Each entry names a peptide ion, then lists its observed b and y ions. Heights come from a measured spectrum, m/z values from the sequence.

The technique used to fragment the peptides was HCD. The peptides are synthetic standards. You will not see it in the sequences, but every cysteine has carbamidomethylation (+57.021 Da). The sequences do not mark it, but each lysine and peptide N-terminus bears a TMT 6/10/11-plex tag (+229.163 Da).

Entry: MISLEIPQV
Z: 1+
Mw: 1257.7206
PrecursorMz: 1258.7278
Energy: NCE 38
peak_mz: [343.198, 361.211, 474.295, 561.327, 674.411, 803.453, 916.538]
h: [8.00, 46.00, 30.00, 54.98, 41.99, 100.00, 7.00]
annotation: ["y3", "b1", "b2", "b3", "b4", "b5", "b6"]

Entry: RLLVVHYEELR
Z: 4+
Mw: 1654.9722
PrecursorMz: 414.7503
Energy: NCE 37
peak_mz: [175.119, 193.639, 250.181, 288.203, 306.723, 316.550, 355.179, 356.258, 386.271, 405.792, 413.919, 417.246, 423.709, 456.933, 473.243, 474.321, 499.355, 546.288, 555.853, 612.439, 620.374, 709.352, 711.508, 810.576, 846.410, 945.479]
h: [52.00, 12.00, 7.00, 75.98, 34.01, 8.00, 2.00, 85.01, 6.00, 100.00, 3.00, 50.00, 13.00, 2.00, 2.00, 50.98, 3.00, 83.01, 2.00, 17.00, 3.00, 60.99, 58.01, 41.99, 8.00, 2.00]
annotation: ["y1", "b1^2+", "b2^2+", "y2", "b3^2+", "b6^3+", "y5^2+", "b4^2+", "b1", "b5^2+", "b8^3+", "y3", "y6^2+", "b9^3+", "y7^2+", "b6^2+", "b2", "y4", "b7^2+", "b3", "b8^2+", "y5", "b4", "b5", "y6", "y7"]

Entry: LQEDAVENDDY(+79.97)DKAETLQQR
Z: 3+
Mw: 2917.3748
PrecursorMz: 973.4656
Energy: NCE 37
peak_mz: [175.119, 303.178, 343.254, 431.236, 471.313, 544.320, 600.355, 601.856, 645.368, 659.370, 715.382, 774.410, 780.885, 786.419, 838.398, 845.448, 885.488, 895.912, 952.933, 1014.531, 1017.454, 1037.474, 1066.989, 1102.507, 1128.573, 1137.514, 1202.705, 1243.600, 1244.580, 1358.627, 1372.639, 1716.684]
h: [40.99, 14.00, 39.99, 15.00, 28.00, 12.00, 18.99, 100.00, 28.00, 6.00, 77.98, 14.00, 28.00, 40.99, 28.00, 18.99, 28.00, 5.00, 10.00, 17.00, 3.00, 5.00, 4.00, 11.00, 8.00, 5.00, 9.00, 13.00, 7.00, 12.00, 7.00, 6.00]
annotation: ["y1", "y2", "b1", "y3", "b2", "y4", "b3", "y8^2+", "y5", "y9^2+", "b4", "y6", "y10^2+", "b5", "y11^2+", "y7", "b6", "y12^2+", "y13^2+", "b7", "y14^2+", "b13^2+", "y15^2+", "y16^2+", "b8", "b15^2+", "y8", "b9", "b17^2+", "b10", "b19^2+", "b12"]

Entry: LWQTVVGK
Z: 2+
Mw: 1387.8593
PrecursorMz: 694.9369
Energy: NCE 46
peak_mz: [343.254, 376.276, 433.297, 529.334, 532.366, 631.434, 657.392, 732.482, 758.440, 857.508, 860.540, 956.577, 1046.620]
h: [100.00, 18.99, 56.98, 35.01, 36.01, 14.00, 40.99, 13.00, 29.00, 10.00, 4.00, 3.00, 3.00]
annotation: ["b1", "y1", "y2", "b2", "y3", "y4", "b3", "y5", "b4", "b5", "y6", "b6", "y7"]

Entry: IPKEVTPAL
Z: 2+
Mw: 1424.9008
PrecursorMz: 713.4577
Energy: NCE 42
peak_mz: [132.102, 203.139, 300.192, 343.254, 401.239, 440.307, 463.807, 513.342, 563.865, 612.392, 629.350, 647.910, 797.565, 926.608, 986.608, 1025.676, 1083.661, 1126.724]
h: [2.00, 9.00, 29.00, 100.00, 6.00, 2.00, 75.00, 29.00, 18.01, 2.00, 2.00, 3.00, 2.00, 10.00, 1.00, 3.00, 13.00, 2.00]
annotation: ["y1", "y2", "y3", "b1", "y4", "b2", "b4^2+", "b5^2+", "b6^2+", "b7^2+", "y6", "b8^2+", "b3", "b4", "y7", "b5", "y8", "b6"]

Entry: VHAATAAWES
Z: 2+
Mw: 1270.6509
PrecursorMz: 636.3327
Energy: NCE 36
peak_mz: [106.050, 235.092, 329.239, 355.213, 390.732, 421.172, 426.250, 466.298, 519.290, 537.335, 583.811, 608.372, 709.419, 780.457, 851.494, 1037.573]
h: [5.19, 5.19, 14.28, 75.34, 100.00, 5.19, 67.53, 24.67, 10.39, 28.56, 19.48, 29.86, 24.67, 48.05, 98.68, 10.39]
annotation: ["y1", "y2", "b1", "b5^2+", "b6^2+", "y3", "b7^2+", "b2", "b8^2+", "b3", "b9^2+", "b4", "b5", "b6", "b7", "b8"]